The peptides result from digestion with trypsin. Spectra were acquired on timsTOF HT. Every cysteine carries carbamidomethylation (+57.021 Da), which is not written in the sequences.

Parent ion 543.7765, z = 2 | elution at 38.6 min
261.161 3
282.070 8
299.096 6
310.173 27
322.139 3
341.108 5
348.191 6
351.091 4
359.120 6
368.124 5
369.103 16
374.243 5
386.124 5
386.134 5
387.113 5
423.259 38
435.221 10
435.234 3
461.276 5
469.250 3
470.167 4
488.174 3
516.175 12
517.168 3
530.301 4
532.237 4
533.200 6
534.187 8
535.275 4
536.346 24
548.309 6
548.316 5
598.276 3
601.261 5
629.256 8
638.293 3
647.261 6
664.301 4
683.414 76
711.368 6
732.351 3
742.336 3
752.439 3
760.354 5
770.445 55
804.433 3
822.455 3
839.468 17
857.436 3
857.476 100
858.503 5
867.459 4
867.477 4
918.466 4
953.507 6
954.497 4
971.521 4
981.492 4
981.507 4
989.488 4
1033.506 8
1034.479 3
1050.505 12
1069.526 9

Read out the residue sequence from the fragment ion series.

The neutral mass calculated from the precursor m/z 543.7765 and charge 2+ is 1085.538 Da.

Reading from the C-terminal end, the y series starts at water plus a proton (19.018):
y2 310.173: +291.155 = a gap that may be K + Y (this step gives no order)
y3 423.259: +113.086 = L/I
y4 536.346: +113.087 = L/I
y5 683.414: +147.068 = F
y6 770.445: +87.031 = S
y7 857.476: +87.031 = S
y8 971.521: +114.045 = N
From the final y ion to the whole peptide (MH+): 115.02 = D

Together the steps give DNSSFLL[291.155], with each open stretch written as its mass. Read L as L or I.

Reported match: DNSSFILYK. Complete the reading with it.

YK accounts for the 291.155 gap (calc. 291.158).
Its calculated mass is 1085.539 Da, and the precursor gives 1085.538.

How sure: confident, 99%
Fragment assignments: 261.16 [int(FI)], 299.10 [b3-H2O], 310.17 [y2], 322.14 [int(SSF)], 348.19 [int(SFI)], 374.24 [int(FIL)], 386.13 [b4-H2O], 387.11 [b4-NH3], 423.26 [y3], 435.22 [int(SSFI)], 461.28 [int(SFIL)], 533.20 [b5-H2O], 534.19 [b5-NH3], 536.35 [y4], 647.26 [b6-NH3], 664.30 [b6], 683.41 [y5], 752.44 [y6-H2O], 760.35 [b7-NH3], 770.45 [y6], 839.47 [y7-H2O], 857.48 [y7], 953.51 [y8-H2O], 954.50 [y8-NH3], 971.52 [y8]